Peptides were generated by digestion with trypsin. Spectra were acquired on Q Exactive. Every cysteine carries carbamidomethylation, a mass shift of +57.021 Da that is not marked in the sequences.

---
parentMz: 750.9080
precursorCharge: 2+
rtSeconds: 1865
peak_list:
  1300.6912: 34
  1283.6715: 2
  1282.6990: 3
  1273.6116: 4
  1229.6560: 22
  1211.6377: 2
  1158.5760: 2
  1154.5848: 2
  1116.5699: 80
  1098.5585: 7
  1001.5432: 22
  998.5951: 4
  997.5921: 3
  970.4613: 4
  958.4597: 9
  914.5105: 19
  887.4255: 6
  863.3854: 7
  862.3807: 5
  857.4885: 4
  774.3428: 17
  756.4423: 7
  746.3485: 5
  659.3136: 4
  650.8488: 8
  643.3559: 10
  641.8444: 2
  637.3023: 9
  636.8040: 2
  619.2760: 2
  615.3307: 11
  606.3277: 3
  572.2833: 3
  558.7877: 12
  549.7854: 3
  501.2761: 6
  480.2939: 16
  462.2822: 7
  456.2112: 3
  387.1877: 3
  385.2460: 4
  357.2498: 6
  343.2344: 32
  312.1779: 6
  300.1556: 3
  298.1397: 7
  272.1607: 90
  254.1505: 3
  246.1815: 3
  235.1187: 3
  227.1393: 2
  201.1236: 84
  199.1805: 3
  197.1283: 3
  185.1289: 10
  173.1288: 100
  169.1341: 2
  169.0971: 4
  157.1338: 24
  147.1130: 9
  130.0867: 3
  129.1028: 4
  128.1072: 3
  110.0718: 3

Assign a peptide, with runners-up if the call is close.
TVALN[Deamidated]SGTLYHPVK
P(correct): 99%

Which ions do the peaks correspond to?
[(110.0718, "imm(H)"), (129.1028, "y_1-H2O+"), (130.0867, "y_1-NH3+"), (147.1130, "y_1+"), (157.1338, "internal AL-CO"), (169.1341, "internal PV-CO"), (173.1288, "a_2+"), (185.1289, "internal AL"), (197.1283, "internal PV"), (201.1236, "b_2+"), (235.1187, "internal HP"), (246.1815, "y_2+"), (254.1505, "b_3-H2O+"), (272.1607, "b_3+"), (300.1556, "internal ALN[Deamidated]"), (343.2344, "y_3+"), (357.2498, "a_4+"), (385.2460, "b_4+"), (387.1877, "internal ALN[Deamidated]S"), (462.2822, "y_4-H2O+"), (480.2939, "y_4+"), (501.2761, "y_9++"), (549.7854, "y_10-H2O++"), (558.7877, "y_10++"), (606.3277, "y_11-H2O++"), (615.3307, "y_11++"), (641.8444, "y_12-H2O++"), (643.3559, "y_5+"), (650.8488, "y_12++"), (756.4423, "y_6+"), (857.4885, "y_7+"), (914.5105, "y_8+"), (1001.5432, "y_9+"), (1098.5585, "y_10-H2O+"), (1116.5699, "y_10+"), (1158.5760, "b_11+"), (1211.6377, "y_11-H2O+"), (1229.6560, "y_11+"), (1283.6715, "y_12-NH3+"), (1300.6912, "y_12+")]

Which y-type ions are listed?
y1, y2, y3, y4, y5, y6, y7, y8, y9, y10, y11 and y12.

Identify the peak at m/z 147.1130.
The signal at m/z 147.1130 is annotated y_1+: the last residue (K), charge 1+.